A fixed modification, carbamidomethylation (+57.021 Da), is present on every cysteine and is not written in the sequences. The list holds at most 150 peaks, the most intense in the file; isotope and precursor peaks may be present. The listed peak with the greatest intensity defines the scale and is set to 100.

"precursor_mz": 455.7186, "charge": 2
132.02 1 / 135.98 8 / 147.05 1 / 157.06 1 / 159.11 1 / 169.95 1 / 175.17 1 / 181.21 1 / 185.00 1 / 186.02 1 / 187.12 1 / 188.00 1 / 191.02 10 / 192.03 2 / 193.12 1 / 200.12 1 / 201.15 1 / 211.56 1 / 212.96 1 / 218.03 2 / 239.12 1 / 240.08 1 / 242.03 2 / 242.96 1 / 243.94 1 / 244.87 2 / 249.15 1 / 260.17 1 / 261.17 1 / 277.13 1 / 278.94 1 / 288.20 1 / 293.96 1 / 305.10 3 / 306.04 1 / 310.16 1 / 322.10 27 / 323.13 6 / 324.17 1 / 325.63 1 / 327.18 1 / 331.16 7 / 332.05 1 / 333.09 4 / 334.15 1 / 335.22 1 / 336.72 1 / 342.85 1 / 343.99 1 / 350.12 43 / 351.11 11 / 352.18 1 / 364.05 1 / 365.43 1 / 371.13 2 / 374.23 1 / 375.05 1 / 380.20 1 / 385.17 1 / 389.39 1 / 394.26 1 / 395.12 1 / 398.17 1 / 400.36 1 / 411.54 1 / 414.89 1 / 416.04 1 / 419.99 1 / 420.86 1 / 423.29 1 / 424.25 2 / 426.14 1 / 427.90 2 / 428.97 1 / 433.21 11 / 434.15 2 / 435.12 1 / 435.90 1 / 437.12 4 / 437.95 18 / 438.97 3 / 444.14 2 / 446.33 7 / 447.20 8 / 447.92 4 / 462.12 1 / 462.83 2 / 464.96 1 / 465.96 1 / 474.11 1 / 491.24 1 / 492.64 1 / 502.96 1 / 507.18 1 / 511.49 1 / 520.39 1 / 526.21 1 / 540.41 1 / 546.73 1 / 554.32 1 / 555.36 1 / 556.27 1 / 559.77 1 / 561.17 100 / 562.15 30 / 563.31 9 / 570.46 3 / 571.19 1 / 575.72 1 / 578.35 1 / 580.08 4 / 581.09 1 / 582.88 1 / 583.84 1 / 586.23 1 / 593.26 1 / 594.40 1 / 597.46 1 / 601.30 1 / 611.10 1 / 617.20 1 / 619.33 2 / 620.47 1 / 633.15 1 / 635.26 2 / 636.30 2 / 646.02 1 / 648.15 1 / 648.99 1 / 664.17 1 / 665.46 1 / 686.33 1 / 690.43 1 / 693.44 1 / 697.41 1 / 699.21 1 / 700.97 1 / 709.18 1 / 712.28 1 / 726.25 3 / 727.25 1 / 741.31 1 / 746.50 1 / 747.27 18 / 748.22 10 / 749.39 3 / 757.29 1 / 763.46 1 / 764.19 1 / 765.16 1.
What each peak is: y5 561.17, b2 350.12, y5+i 562.15, a2 322.10, y6 747.27, b2+i 351.11, y6+i 748.22, y3 331.16, y4 446.33, b4 580.08, a3 437.12, b2-NH3 333.09, y2 218.03, b4+i 581.09
Sequence: YWDDLAK (0.99)
Molecular formula: C43H59N9O13 | Calculated mass: 909.4232 Da | Error: -0.6 ppm | Cleavages seen: 5 of 6 | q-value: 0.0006 | Order not fixed by the main ion series: A6-K7

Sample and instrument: The proteins underwent trypsin digestion. Peptide fragmentation: CID. Fragment masses are of low resolution, good to about 0.5 m/z.